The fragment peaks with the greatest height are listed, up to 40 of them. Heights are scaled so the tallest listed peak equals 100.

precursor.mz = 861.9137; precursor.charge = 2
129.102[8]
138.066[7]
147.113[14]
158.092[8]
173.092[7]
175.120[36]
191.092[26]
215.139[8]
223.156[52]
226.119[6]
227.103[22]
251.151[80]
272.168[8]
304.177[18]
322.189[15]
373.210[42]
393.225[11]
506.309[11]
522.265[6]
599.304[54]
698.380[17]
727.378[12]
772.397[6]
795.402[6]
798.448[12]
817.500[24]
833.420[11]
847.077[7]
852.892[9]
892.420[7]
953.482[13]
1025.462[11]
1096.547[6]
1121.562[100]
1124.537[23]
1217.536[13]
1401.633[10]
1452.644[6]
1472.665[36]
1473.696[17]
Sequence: HLAALSDSDDVPEPEK (0.99)
Modifications: none; Calculated monoisotopic mass: 1721.8108 Da; Backbone bonds with an ion: 9 of 15; Protein: Thioredoxin reductase (trxB1, A0ABY3Z495); Location: 305-320
Peak assignments: 251.151 (b2); 599.304 (y5); 223.156 (a2); 373.210 (y3); 1472.665 (y14); 1124.537 (b11); 227.103 (PE internal); 304.177 (b3-H2O); 698.380 (y6); 322.189 (b3); 147.113 (y1); 1217.536 (y11); 1025.462 (b10); 506.309 (b5); 393.225 (b4); 1401.633 (y13); 129.102 (y1-H2O); 892.420 (b9-H2O); 795.402 (b8)

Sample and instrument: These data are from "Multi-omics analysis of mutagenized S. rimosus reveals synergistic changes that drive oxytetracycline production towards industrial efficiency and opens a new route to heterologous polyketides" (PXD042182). organism=Streptomyces rimosus subsp. rimosus. Sample details: material: cells. The protease here was trypsin. Acquisition was done on Q Exactive HF. Note that fragments of known charge are reported as if singly charged.